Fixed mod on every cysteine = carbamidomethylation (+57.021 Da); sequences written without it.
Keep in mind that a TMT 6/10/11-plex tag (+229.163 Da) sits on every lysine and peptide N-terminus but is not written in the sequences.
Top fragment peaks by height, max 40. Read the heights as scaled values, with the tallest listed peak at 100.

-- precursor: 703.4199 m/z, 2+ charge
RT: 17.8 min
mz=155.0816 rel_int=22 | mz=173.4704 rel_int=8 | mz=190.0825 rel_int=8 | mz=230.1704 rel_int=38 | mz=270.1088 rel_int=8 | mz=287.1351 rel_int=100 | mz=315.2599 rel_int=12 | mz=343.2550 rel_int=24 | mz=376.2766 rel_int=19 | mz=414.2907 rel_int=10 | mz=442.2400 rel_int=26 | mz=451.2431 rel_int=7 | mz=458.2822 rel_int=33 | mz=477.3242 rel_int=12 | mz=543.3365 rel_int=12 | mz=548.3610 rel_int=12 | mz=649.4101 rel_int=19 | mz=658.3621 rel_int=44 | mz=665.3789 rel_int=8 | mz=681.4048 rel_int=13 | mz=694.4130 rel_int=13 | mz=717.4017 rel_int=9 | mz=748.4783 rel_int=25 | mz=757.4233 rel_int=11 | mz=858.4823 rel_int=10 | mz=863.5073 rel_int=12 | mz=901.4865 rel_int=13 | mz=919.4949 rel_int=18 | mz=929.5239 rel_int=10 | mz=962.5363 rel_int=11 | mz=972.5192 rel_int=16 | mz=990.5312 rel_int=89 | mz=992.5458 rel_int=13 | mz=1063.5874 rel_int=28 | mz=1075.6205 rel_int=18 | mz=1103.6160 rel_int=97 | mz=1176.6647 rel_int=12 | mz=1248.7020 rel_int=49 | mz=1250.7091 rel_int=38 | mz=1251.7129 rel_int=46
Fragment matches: {"230.1704": "intact tag", "315.2599": "a1", "343.2550": "b1", "376.2766": "y1", "414.2907": "b2", "477.3242": "y2", "543.3365": "b3", "548.3610": "y3", "649.4101": "y4", "658.3621": "b4", "694.4130": "prec-H2O 2+", "748.4783": "y5", "757.4233": "b5", "858.4823": "b6", "863.5073": "y6", "929.5239": "b7", "992.5458": "y7", "1063.5874": "y8"}
Likeliest peptide: LAEDVTATK, 0.99
Modifications: only the fixed ones; Chemical formula: C56[13C]8H110N12[15N]2O20; Protein: PCI domain-containing protein (CHLRE_14g632775v5, A0A2K3CYU3); Observed mass: 1404.825 Da; Residues the ladder does not order: none

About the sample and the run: The sample comes from Chlamydomonas reinhardtii. Sample conditions: material: extracellular vesicles from culture medium. The protease used was trypsin. Measured on Orbitrap Fusion (HCD).